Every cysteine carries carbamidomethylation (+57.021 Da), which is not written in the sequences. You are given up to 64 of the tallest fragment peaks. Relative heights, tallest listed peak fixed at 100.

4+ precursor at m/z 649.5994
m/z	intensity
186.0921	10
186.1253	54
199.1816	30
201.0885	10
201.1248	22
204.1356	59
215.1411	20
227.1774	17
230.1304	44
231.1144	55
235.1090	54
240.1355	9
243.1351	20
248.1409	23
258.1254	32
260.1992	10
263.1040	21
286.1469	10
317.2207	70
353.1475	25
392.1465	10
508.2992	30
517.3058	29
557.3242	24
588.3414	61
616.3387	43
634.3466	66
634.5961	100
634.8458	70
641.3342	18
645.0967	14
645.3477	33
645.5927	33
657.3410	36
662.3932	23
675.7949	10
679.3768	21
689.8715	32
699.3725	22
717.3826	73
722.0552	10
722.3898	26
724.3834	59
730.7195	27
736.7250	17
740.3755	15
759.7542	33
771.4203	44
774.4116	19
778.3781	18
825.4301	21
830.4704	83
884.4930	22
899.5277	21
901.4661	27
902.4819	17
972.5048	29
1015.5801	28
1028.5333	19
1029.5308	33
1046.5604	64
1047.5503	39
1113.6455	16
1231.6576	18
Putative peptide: QFIERPFAGK[+43.0058]FSEGKLEAAELGK
Match probability: 0.90
Alternatives: none close
Elemental formula: C118H183N31O35 | Error: +7.4 ppm | Bond coverage: 12 of 22 | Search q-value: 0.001 | Protein's organism: Ixodes scapularis | Measured neutral mass: 2594.368 Da
Peak identities:
m/z 204.1356: y2
m/z 317.2207: y3
m/z 517.3058: y5
m/z 588.3414: y6
m/z 717.3826: y7
m/z 830.4704: y8
m/z 1015.5801: y10
m/z 508.2992: y10²⁺
m/z 1231.6576: y12
m/z 616.3387: y12²⁺
m/z 689.8715: y13²⁺
m/z 641.3342: y18³⁺
m/z 771.4203: b6
m/z 1046.5604: b9
m/z 186.1253: y2-H2O
m/z 699.3725: y7-H2O
m/z 258.1254: b2-H2O
m/z 657.3410: b5-NH3
m/z 901.4661: b7-NH3
m/z 972.5048: b8-NH3
m/z 1028.5333: b9-H2O
m/z 1029.5308: b9-NH3
m/z 248.1409: a2
m/z 645.0967: p-H2O⁴⁺
m/z 645.3477: p-NH3⁴⁺
m/z 201.0885: EA internal
m/z 215.1411: IE-CO internal
m/z 235.1090: FS internal
m/z 243.1351: IE internal
m/z 645.5927: p-NH3⁴⁺ isotope

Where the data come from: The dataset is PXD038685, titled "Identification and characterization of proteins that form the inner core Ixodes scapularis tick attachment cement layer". The study's record names Ixodes scapularis and Oryctolagus cuniculus. Conditions of this sample: extract: urea protein extract, trypsin digest. The peptides result from digestion with trypsin. Spectra were acquired on Q Exactive HF.